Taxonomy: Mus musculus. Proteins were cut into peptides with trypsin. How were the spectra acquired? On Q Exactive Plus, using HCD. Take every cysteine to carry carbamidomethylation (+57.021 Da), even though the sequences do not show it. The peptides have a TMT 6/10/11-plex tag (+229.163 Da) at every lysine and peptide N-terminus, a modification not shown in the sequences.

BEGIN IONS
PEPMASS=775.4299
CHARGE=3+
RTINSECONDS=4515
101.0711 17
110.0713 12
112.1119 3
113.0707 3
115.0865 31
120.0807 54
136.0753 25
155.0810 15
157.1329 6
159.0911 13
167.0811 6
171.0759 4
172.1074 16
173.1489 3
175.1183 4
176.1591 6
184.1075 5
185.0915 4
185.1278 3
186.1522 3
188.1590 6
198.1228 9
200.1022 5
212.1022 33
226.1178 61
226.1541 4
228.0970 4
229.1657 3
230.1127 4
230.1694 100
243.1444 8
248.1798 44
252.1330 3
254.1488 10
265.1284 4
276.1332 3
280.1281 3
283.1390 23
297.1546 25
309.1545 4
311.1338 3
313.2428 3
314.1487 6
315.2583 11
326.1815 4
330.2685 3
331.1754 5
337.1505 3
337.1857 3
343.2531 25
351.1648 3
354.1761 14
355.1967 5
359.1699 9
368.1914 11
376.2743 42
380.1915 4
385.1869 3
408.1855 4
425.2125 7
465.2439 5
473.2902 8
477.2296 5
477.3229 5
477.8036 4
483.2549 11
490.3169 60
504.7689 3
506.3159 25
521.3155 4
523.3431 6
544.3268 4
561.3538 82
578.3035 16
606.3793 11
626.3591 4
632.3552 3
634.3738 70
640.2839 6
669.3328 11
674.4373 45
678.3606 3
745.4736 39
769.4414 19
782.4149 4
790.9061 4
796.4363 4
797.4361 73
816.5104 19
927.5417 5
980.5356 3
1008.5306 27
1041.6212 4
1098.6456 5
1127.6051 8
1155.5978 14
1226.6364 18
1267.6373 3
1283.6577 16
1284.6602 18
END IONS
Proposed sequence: LYQYPNFAGPQAALANK 0.99
Mods: only the fixed ones | Error: -2.2 ppm | Intensity explained: 76% | Precursor neutral mass: 2323.268 Da | Order taken from the database: P5-N6, P10-Q11
Ions assigned: immonium Q at 101.0711, immonium F at 120.0807, immonium Y at 136.0753, int GP at 155.0810, int AL-CO at 157.1329, int QA-CO at 172.1074, int PN-CO at 184.1075, int AL at 185.1278, int PQ-CO at 198.1228, int QA at 200.1022, int PN at 212.1022, int PQ at 226.1178, intact tag at 230.1694, int FAG at 276.1332, int GPQ at 283.1390, int PQA at 297.1546, a1 at 315.2583, b1 at 343.2531, int AGPQ at 354.1761, int PNF at 359.1699, int PQAA at 368.1914, y1 at 376.2743, y2-NH3 at 473.2902, y2 at 490.3169, b2 at 506.3159, y8++ at 521.3155, y3-NH3 at 544.3268, y3 at 561.3538, a3 at 606.3793, b3 at 634.3738, y4 at 674.4373, y5 at 745.4736, a4 at 769.4414, b4 at 797.4361, y6 at 816.5104, y7-NH3 at 927.5417, a6 at 980.5356, b6 at 1008.5306, y8 at 1041.6212, y9 at 1098.6456, a7 at 1127.6051, b7 at 1155.5978, b8 at 1226.6364, b9 at 1283.6577, b9 isotope at 1284.6602